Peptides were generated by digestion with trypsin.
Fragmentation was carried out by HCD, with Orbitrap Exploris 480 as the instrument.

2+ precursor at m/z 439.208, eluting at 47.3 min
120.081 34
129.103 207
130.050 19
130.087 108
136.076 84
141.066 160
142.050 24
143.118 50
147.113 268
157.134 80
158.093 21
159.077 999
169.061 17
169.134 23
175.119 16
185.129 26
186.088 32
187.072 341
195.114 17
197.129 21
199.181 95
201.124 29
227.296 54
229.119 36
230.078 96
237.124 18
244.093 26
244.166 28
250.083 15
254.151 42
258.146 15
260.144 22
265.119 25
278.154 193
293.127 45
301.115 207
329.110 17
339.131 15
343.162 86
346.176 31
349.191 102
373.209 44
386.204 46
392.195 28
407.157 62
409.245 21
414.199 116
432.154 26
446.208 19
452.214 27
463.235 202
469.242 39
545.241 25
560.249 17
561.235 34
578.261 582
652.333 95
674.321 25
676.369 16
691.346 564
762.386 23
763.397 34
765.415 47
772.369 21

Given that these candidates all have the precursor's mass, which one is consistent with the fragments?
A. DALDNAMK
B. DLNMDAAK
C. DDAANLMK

Answer: A, DALDNAMK.

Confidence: 0.99
Fragment matches: 129.103: y1-H2O; 130.087: y1-NH3; 147.113: y1; 157.134: internal AL-CO; 158.093: internal NA-CO; 159.077: a2; 169.061: b2-H2O; 185.129: internal AL; 186.088: internal NA; 187.072: b2; 201.124: internal LD-CO; 229.119: internal LD; 230.078: internal DN; 260.144: y2-H2O; 278.154: y2; 301.115: internal DNA; 343.162: internal LDN; 346.176: y6++; 349.191: y3; 414.199: internal ALDN; 432.154: internal DNAM; 446.208: y4-NH3; 463.235: y4; 560.249: y5-H2O; 561.235: y5-NH3; 578.261: y5; 674.321: y6-NH3; 691.346: y6; 762.386: y7